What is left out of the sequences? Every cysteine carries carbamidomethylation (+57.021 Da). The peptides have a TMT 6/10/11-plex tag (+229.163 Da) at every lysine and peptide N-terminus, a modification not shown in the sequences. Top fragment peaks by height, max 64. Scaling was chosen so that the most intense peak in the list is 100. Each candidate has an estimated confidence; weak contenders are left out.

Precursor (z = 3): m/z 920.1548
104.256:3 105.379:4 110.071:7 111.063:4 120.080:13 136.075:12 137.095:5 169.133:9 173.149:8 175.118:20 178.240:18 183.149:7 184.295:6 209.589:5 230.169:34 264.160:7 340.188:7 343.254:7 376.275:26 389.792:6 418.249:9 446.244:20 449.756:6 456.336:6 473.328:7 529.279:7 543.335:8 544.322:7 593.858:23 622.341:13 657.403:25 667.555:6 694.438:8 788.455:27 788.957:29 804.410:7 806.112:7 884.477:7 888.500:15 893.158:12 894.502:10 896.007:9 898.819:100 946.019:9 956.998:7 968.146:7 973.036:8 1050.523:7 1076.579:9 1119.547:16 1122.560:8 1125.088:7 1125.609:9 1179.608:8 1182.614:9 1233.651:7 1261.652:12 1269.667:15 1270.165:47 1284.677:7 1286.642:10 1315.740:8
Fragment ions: 175.12 y1 +R | 544.32 y5 | 657.40 y6 +L | 593.86 y9 2+ +GKD | 1315.74 y10 +E | 788.46 y12 2+ +LF | 946.02 y15 2+ +TVD | 446.24 b2 +TD | 529.28 b3-CH4SO | 804.41 b5-CH4SO | 1119.55 b8-CH4SO | 418.25 a2 | 898.82 precursor-CH4SO 3+ | 120.08 imm. F | 230.17 tag ion | 788.96 y12 2+ M+1
Ranking:
1) TDM[+15.9949]FQTVDLFEGKDLAAVQR 0.90
Elemental formula: C116[13C]8H198N28[15N]2O38S
Monoisotopic mass: 2757.4413 Da
Mass error: +0.5 ppm
Backbone bonds with an ion: 8 of 19
Organism: Felis catus

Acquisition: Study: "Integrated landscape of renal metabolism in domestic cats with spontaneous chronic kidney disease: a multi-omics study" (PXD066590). The sample is from Felis catus. Sample conditions: material: kidney cortex. Peptides were produced with trypsin as the protease. Spectrometer: Orbitrap Fusion Lumos.